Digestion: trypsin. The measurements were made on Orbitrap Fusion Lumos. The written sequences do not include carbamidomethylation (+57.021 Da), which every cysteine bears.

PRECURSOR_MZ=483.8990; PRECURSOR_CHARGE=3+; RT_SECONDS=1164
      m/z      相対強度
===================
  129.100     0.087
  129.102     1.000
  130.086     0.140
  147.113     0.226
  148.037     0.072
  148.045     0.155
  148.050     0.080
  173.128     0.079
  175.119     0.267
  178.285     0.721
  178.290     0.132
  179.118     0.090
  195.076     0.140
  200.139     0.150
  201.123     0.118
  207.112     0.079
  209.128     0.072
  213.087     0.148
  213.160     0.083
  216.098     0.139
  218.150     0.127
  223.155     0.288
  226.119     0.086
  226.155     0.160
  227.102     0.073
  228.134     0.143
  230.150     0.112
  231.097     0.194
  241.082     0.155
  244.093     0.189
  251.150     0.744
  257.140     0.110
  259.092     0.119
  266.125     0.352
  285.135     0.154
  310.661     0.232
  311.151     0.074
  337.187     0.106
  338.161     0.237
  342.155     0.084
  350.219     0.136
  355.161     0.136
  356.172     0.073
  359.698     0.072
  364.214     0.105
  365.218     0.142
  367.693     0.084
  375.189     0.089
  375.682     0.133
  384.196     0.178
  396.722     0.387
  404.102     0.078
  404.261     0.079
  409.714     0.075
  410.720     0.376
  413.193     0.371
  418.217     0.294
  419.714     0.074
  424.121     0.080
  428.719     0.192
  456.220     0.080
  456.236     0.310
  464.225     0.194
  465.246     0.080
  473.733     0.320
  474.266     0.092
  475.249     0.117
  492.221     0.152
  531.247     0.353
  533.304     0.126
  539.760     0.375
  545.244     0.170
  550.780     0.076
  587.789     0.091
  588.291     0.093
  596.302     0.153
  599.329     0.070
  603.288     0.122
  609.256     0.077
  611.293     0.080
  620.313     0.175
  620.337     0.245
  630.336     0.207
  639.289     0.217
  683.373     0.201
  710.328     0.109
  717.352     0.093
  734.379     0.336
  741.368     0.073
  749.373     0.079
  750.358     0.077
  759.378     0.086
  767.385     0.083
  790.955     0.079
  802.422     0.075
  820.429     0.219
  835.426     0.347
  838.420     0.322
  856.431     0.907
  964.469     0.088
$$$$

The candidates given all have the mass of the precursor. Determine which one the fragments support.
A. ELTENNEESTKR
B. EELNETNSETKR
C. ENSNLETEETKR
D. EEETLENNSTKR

Result: B, EELNETNSETKR.

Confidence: 0.99
Fragment annotation: 539.760 (y9 2+) | 531.247 (y9-NH3 2+) | 835.426 (y7) | 734.379 (y6) | 473.733 (y8-H2O 2+) | 418.217 (y7 2+) | 175.119 (y1) | 620.337 (y5) | 231.097 (a2) | 241.082 (b2-H2O) | 596.302 (y10 2+) | 533.304 (y4) | 259.092 (b2) | 717.352 (y6-NH3) | 588.291 (y10-NH3 2+ isotope) | 587.789 (y10-NH3 2+) | 964.469 (y8) | 367.693 (y6 2+) | 404.261 (y3)